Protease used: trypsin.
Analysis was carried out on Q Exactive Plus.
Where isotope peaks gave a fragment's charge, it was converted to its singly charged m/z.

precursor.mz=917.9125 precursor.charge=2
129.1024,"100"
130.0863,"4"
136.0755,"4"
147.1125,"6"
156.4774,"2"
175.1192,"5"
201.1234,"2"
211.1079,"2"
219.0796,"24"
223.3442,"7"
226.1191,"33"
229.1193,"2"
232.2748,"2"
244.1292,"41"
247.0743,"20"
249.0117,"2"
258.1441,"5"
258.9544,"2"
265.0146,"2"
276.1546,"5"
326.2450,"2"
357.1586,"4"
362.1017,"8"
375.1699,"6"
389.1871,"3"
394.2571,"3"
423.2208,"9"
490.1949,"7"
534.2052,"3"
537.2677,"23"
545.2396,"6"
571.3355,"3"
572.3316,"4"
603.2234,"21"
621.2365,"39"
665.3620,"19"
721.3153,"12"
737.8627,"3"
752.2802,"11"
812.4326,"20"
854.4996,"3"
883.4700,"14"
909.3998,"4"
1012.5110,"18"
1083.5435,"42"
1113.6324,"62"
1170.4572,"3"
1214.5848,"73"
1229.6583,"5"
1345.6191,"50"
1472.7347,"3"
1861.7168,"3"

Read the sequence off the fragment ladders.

The uncharged mass of the precursor at m/z 917.9125 (2+) is 1833.810 Da.

Beginning at water plus a proton (19.018), read the y ions from the C-terminus:
y1 147.1125: +128.0947 = K
y2 276.1546: +129.0421 = E
y3 423.2208: +147.0662 = F
y4 537.2677: +114.0469 = N
y5 665.3620: +128.0943 = K
y6 812.4326: +147.0706 = F
y7 883.4700: +71.0374 = A
y8 1012.5110: +129.0410 = E
y9 1083.5435: +71.0325 = A
y10 1214.5848: +131.0413 = M
y11 1345.6191: +131.0343 = M
Delta (MH+ - last y): 489.20 = a stretch of undetermined residues

In the b series, reading runs from the N-terminus and begins at a proton (1.007):
b2 247.0743: +246.0670 = perhaps D + M (order unknown)
b3 362.1017: +115.0274 = D
b4 490.1949: +128.0932 = K
b5 621.2365: +131.0416 = M
b6 752.2802: +131.0437 = M
b ion 1170.4572: +418.1770 = a stretch of undetermined residues

What the steps support is {246.0670}DKMMAEAFKNFEK; they leave the rest open.

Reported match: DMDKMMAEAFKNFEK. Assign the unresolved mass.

- DM: calculated 246.067, observed 246.0670
Its calculated mass is 1833.810 Da, and the precursor gives 1833.810.

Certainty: 99%
Fragment matches: {"129.1024": "y1-18", "1214.5848": "y10", "1345.6191": "y11", "1083.5435": "y9", "244.1292": "int DK", "621.2365": "b5", "219.0796": "a2", "537.2677": "y4", "603.2234": "b5-18", "812.4326": "y6", "247.0743": "b2", "665.3620": "y5", "1012.5110": "y8", "883.4700": "y7", "752.2802": "b6", "423.2208": "y3", "362.1017": "b3", "490.1949": "b4", "147.1125": "y1", "375.1699": "int MDK", "258.1441": "y2-18", "276.1546": "y2", "130.0863": "y1-17", "909.3998": "parent-17^2", "1170.4572": "b10"}